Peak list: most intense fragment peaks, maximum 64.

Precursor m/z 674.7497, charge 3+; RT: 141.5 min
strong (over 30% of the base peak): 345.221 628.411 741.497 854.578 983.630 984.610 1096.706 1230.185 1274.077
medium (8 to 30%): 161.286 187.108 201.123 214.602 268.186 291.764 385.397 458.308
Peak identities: 345.221 [y3]; 458.308 [y4]; 628.411 [y5]; 741.497 [y6]; 854.578 [y7]; 983.630 [y8]; 1096.706 [y9]; 201.123 [b2]
Suggested sequence: SLNLLASQVLEIIK[+42.0106]IVAR
Chance of being right: 40%
Not ruled out: something unlisted (60%)

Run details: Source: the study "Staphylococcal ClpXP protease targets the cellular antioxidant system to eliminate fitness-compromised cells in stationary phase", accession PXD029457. organism=Staphylococcus aureus. The protease used was trypsin. Acquisition instrument: Orbitrap Fusion Lumos.